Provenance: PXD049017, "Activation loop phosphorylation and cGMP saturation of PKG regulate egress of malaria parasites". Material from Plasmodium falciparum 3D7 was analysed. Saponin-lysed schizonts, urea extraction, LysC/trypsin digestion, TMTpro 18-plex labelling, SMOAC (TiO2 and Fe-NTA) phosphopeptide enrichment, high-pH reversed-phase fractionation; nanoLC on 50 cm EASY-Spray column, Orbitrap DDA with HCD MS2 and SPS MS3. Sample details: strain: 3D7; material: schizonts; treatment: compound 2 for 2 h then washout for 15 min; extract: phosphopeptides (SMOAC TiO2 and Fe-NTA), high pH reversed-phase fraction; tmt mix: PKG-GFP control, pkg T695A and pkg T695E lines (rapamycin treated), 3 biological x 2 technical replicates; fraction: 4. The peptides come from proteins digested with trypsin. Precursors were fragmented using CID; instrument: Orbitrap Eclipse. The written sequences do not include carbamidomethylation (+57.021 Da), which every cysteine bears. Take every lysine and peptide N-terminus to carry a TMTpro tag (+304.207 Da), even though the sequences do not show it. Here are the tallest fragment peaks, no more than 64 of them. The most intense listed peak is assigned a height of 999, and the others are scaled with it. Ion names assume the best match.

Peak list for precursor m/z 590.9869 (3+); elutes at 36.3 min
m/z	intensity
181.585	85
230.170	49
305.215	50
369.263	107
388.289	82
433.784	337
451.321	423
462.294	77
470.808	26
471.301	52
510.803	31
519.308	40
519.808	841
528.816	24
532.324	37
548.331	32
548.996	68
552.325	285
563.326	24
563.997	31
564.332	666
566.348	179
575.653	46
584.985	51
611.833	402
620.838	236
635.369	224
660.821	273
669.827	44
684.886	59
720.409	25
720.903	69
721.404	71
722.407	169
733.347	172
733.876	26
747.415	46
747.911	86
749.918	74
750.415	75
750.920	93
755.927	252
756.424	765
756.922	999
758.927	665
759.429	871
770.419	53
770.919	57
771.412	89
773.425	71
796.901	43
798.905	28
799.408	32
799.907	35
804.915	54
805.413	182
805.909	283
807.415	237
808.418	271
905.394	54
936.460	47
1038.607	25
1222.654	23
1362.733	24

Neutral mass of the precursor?
The neutral mass is 1769.939 Da, from (m/z − 1.00728) × 3.

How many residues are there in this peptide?
Residues: 7.

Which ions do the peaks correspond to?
[(305.215, "cleaved tag"), (369.263, "b1^2+"), (433.784, "b2^2+"), (451.321, "y1"), (462.294, "b3^2+"), (510.803, "b4-H2O^2+"), (519.808, "b4^2+"), (566.348, "y2"), (584.985, "precursor-H2O^3+"), (611.833, "b6-H3PO4^2+"), (635.369, "y3-H3PO4"), (660.821, "b6^2+"), (733.347, "y3"), (807.415, "y5-H3PO4"), (905.394, "y5"), (936.460, "y6-H3PO4"), (1038.607, "b4"), (1222.654, "b6-H3PO4")]

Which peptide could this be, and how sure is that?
{"KEGDS[+79.9663]DK": "99%"}

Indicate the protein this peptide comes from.
26S proteasome regulatory subunit RPN10, putative (PF3D7_0807800, Q8IAR6), residues 470 to 476.

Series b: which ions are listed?
b1, b2, b3, b4 and b6.

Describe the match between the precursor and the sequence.
Theoretical m/z 590.9867; mass error +0.4 ppm.